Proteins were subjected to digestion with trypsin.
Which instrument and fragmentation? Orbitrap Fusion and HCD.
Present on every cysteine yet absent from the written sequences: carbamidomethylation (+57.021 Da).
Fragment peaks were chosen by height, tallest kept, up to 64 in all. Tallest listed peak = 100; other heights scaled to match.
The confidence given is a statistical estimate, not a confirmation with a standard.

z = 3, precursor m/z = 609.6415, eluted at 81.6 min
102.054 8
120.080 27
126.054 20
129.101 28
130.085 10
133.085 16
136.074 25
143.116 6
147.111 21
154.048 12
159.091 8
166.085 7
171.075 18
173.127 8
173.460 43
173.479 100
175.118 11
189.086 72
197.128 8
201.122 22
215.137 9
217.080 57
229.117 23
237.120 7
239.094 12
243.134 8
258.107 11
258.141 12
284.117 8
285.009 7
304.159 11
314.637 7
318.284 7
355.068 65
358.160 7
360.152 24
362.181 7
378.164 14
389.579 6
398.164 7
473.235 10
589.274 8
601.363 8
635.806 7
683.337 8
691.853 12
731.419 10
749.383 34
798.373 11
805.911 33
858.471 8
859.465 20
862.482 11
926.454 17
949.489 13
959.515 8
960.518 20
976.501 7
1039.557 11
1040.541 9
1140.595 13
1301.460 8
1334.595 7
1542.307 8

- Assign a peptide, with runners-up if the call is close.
  SEIDLETIKDMYLEK
Match probability: 99%
Could also be: none

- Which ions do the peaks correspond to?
  102.054 immonium E | 129.101 y1-18 | 130.085 y1-17 | 136.074 immonium Y | 147.111 y1 | 189.086 a2 | 217.080 b2 | 258.141 y2-18 | 358.160 int EID | 683.337 y5 | 691.853 y11^2 | 749.383 y12^2 | 798.373 y6 | 805.911 y13^2 | 926.454 y7 | 1039.557 y8 | 1140.595 y9

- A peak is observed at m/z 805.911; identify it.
  The ion at m/z 805.911 is y13^2, corresponding to the last 13 residues (IDLETIKDMYLEK), charge 2+.